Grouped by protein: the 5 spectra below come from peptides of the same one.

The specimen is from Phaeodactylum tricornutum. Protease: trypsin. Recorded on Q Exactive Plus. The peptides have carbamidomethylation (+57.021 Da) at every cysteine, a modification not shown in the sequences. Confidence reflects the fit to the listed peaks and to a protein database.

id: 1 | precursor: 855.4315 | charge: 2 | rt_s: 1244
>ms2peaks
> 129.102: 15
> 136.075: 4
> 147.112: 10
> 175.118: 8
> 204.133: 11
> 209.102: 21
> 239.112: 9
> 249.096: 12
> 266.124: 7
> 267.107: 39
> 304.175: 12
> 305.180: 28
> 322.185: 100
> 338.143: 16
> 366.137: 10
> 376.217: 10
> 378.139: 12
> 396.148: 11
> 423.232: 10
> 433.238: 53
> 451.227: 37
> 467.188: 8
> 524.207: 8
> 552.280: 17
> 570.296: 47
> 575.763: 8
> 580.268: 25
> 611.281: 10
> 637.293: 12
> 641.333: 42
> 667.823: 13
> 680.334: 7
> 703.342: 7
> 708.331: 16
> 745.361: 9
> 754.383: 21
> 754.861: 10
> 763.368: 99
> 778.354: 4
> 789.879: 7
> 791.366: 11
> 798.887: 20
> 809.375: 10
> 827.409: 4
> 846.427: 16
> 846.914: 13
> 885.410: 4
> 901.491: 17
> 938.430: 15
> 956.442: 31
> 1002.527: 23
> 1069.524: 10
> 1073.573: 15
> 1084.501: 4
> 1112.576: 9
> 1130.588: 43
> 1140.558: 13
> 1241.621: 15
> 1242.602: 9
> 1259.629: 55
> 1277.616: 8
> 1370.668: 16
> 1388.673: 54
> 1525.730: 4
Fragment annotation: y1-H2O 129.102 | y1 147.112 | y2 204.133 | internal AH 209.102 | internal HE-CO 239.112 | internal HE-H2O 249.096 | internal AHG 266.124 | internal HE 267.107 | b3-H2O 304.175 | y3 305.180 | b3 322.185 | internal AHE 338.143 | y4 376.217 | internal HEE-H2O 378.139 | internal HEE 396.148 | a4 423.232 | y5 433.238 | b4 451.227 | internal AHEE 467.188 | y6-H2O 552.280 | y6 570.296 | b5 580.268 | b6 637.293 | y7 641.333 | b13 2+ 667.823 | a7 680.334 | b14 2+ 703.342 | b7 708.331 | y15-NH3 2+ 754.861 | y15 2+ 763.368 | y16-H2O 2+ 789.879 | b8-H2O 791.366 | y16 2+ 798.887 | b8 809.375 | precursor-H2O 2+ 846.427 | precursor-NH3 2+ 846.914 | y9 901.491 | b9-H2O 938.430 | b9 956.442 | y10 1002.527 | b10 1069.524 | y11 1073.573 | y12-H2O 1112.576 | y12 1130.588 | b11 1140.558 | y13-H2O 1241.621 | y13-NH3 1242.602 | y13 1259.629 | b12 1277.616 | y14-H2O 1370.668 | y14 1388.673 | y15 1525.730
Peptide: IAHEEGATFIAHGATGK
Confidence: 0.99

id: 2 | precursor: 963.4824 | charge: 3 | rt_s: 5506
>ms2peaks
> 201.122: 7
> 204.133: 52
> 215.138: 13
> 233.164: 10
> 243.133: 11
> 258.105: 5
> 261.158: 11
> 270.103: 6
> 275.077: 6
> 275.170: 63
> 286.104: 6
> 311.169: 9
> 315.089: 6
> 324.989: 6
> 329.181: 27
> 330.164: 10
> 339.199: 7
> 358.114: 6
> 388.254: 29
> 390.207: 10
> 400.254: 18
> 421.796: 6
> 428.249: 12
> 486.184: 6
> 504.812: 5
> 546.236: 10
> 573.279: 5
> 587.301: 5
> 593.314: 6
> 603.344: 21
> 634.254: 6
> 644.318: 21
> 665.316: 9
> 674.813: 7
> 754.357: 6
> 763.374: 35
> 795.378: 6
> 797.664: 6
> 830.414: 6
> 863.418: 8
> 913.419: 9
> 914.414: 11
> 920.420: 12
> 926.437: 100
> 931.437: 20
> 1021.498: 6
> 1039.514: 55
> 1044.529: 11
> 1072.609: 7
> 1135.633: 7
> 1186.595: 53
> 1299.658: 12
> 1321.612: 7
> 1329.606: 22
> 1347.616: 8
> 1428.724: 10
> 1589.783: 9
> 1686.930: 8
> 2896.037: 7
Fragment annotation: internal VT 201.122 | y2 204.133 | b2 215.138 | internal LF-CO 233.164 | internal EI 243.133 | internal LF 261.158 | internal CN 275.077 | y3 275.170 | b3-H2O 311.169 | b3 329.181 | internal ITD 330.164 | y4 388.254 | a4 400.254 | b4 428.249 | y6 603.344 | b6 644.318 | y7 763.374 | y15-H2O 2+ 863.418 | b9-H2O 913.419 | b9-NH3 914.414 | y8 926.437 | b9 931.437 | y9-H2O 1021.498 | y9 1039.514 | b10 1044.529 | y10 1186.595 | y11 1299.658 | b13-H2O 1329.606 | b13 1347.616 | y12 1428.724
Peptide: LTNVTDGTEITDSLELFLYCNTIAGK
Confidence: 0.99

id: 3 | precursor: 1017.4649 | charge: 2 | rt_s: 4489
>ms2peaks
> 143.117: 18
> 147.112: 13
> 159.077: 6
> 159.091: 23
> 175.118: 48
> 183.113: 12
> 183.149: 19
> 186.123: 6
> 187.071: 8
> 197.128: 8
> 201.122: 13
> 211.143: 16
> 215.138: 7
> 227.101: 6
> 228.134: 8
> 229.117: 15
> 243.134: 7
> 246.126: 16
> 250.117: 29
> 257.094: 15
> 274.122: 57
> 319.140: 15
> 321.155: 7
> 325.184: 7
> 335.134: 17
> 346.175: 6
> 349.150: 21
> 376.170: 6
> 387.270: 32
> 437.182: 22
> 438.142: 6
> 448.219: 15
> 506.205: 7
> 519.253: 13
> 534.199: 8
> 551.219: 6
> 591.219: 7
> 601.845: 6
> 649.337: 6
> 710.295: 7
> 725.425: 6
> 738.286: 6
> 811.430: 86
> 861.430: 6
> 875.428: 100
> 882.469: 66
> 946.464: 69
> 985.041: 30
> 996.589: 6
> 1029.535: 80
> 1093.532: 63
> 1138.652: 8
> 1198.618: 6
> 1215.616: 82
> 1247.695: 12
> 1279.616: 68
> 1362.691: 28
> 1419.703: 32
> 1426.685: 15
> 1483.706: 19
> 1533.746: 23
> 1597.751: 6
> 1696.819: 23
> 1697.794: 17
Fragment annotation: W immonium 159.091 | y1 175.118 | internal DL-CO 201.122 | internal PE 227.101 | internal DL 229.117 | a2 246.126 | b2 274.122 | internal NGF 319.140 | internal YNG 335.134 | y3 387.270 | b3 437.182 | internal CYN 438.142 | b4-NH3 534.199 | b4 551.219 | b5-NH3 591.219 | y5 649.337 | b6-NH3 738.286 | y7-CH4SO 811.430 | y7 875.428 | y8-CH4SO 882.469 | y8 946.464 | y9-CH4SO 1029.535 | y9 1093.532 | y10-CH4SO 1215.616 | y10 1279.616 | y11-CH4SO 1362.691 | y12-CH4SO 1419.703 | y11 1426.685 | y12 1483.706 | y13-CH4SO 1533.746 | y13 1597.751 | y14-CH4SO 1696.819
Peptide: LCYNGFWFAPEM[Oxidation]DLVR
Confidence: 0.99

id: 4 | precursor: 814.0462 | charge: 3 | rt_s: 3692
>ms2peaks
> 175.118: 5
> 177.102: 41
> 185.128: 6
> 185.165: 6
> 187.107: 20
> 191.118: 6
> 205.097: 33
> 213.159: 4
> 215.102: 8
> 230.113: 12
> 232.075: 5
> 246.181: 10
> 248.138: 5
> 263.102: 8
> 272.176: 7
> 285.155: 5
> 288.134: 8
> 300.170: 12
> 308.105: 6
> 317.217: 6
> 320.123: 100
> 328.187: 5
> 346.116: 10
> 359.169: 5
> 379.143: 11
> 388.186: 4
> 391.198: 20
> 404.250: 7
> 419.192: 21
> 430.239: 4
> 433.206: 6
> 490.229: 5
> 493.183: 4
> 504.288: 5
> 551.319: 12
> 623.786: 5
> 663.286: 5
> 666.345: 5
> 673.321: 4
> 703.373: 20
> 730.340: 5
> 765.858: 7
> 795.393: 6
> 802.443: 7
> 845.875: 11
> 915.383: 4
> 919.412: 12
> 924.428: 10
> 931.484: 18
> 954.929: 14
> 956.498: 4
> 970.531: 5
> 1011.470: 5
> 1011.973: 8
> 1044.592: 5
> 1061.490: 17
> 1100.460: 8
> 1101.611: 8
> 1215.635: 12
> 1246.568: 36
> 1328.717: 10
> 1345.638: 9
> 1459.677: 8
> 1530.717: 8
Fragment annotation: a2 177.102 | internal IA 185.128 | internal VI-CO 185.165 | internal DV-CO 187.107 | b2 205.097 | internal VI 213.159 | internal DV 215.102 | internal CA 232.075 | y2 246.181 | internal FD 263.102 | internal ANV 285.155 | internal FC 308.105 | y3 317.217 | b3 320.123 | internal DVI 328.187 | internal CAN 346.116 | internal AFC 379.143 | a4 391.198 | y4 404.250 | b4 419.192 | internal FCAN 493.183 | y5 551.319 | y11 2+ 623.786 | y6 666.345 | y12 2+ 673.321 | y13 2+ 730.340 | y14 2+ 765.858 | y7 795.393 | y15 2+ 845.875 | y16 2+ 919.412 | y8 924.428 | y17 2+ 954.929 | y18 2+ 1011.470 | y18 2+ isotope 1011.973 | y9 1061.490 | y11 1246.568 | y12 1345.638 | y13 1459.677 | y14 1530.717
Peptide: GFDVIAFCANVGQHEEDFSAVK
Confidence: 0.99

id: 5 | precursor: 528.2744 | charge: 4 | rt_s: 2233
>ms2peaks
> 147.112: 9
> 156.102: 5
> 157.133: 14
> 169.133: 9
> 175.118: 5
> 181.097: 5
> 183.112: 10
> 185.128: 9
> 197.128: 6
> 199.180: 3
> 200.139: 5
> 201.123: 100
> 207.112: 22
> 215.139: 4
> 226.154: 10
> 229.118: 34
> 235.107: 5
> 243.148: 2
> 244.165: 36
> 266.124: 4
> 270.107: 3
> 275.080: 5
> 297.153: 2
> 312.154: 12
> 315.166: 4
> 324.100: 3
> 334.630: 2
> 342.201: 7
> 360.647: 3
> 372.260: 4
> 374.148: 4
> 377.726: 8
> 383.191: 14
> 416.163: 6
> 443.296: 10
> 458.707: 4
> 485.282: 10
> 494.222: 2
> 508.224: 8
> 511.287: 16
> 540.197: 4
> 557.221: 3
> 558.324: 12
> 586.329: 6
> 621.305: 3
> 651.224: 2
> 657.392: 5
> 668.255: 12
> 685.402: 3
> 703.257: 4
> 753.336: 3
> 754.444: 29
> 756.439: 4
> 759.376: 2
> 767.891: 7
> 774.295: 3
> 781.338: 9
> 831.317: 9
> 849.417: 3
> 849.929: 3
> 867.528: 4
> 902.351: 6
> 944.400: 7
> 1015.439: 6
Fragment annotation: y1 147.112 | internal LA-CO 157.133 | internal PV-CO 169.133 | internal LA 185.128 | internal PV 197.128 | internal AK 200.139 | a2 201.123 | internal AY-CO 207.112 | y2-H2O 226.154 | b2 229.118 | internal AY 235.107 | y2 244.165 | internal QH 266.124 | internal CN 275.080 | internal PVD 312.154 | internal DAK 315.166 | internal YC 324.100 | b3 342.201 | y3 372.260 | y7 2+ 377.726 | internal PVDA 383.191 | y4 443.296 | internal LAYC 508.224 | internal PVDAK 511.287 | internal CNQH 540.197 | y5 558.324 | y6 657.392 | y7 754.444 | y13-NH3 2+ 759.376 | y13 2+ 767.891 | y14 2+ 849.417 | y8 867.528
Peptide: DLLAYCNQHQIPVDAKPK
Confidence: 0.99

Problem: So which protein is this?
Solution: Argininosuccinate synthase (PTTT1_LOCUS7083, A0A8J9SPG7).

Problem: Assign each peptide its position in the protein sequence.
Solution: GFDVIAFCANVGQHEEDFSAVK (29-50), IAHEEGATFIAHGATGK (107-123), DLLAYCNQHQIPVDAKPK (161-178), LTNVTDGTEITDSLELFLYCNTIAGK (237-262), LCYNGFWFAPEMDLVR (322-337).

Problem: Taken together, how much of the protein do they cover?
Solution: Residues covered: 99; residues in the protein: 418; coverage: 24%.